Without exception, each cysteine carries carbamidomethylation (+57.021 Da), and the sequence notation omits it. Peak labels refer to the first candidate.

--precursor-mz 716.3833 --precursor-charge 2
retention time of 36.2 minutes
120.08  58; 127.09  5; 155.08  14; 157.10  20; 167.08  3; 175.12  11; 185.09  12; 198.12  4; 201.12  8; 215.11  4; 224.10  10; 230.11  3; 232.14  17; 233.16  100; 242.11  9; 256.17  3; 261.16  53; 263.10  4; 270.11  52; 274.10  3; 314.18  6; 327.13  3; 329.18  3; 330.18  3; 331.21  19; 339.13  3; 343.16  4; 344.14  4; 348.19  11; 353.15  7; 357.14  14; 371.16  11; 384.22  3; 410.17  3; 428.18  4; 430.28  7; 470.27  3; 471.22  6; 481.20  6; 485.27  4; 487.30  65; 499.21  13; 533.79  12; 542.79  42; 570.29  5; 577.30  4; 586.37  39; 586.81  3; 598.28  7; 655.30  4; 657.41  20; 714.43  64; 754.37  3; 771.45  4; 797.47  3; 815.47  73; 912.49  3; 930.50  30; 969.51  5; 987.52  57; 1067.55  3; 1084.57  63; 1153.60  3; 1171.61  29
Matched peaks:
ion	m/z
y1 +R	175.12
y2 +G	232.14
y3 +V	331.21
y4 +V	430.28
y5 +G	487.30
y6 +V	586.37
y7 +A	657.41
y8 +G	714.43
y9 +T	815.47
y10 +D	930.50
y11 +G	987.52
y12 +P	1084.57
y12++	542.79
y13 +S	1171.61
b2 +FL	261.16
b3 +S	348.19
y2-NH3	215.11
y3-NH3	314.18
y5-NH3	470.27
y9-H2O	797.47
y10-H2O	912.49
y11-H2O	969.51
y12-NH3	1067.55
y12-H2O++	533.79
y13-H2O	1153.60
y13-H2O++	577.30
b3-H2O	330.18
a2	233.16
internal-PG-CO	127.09
internal-PG	155.08
internal-VG	157.10
internal-SP-H2O	167.08
internal-SP	185.09
internal-LS	201.12
internal-SPG-H2O	224.10
internal-TGA	230.11
internal-SPG	242.11
internal-VGV	256.17
internal-PGD	270.11
internal-GDT	274.10
internal-TGAV	329.18
internal-SPGD	357.14
internal-PGDT	371.16
internal-PGDTG	428.18
internal-PGDTGA	499.21
immonium F	120.08
Matches:
* FLSPGDTGAVGVVGR, 0.99
Modified residues: none
Elemental formula: C63H102N18O20
Calculated mass: 1430.7518 Da
Error: +0.2 ppm
Matched intensity: 93%
Precursor neutral mass: 1430.752 Da
Order not fixed by the main ion series: F1-L2

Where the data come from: The sample: run type: standard. For these spectra the fragmentation method was HCD. Material: synthetic peptides.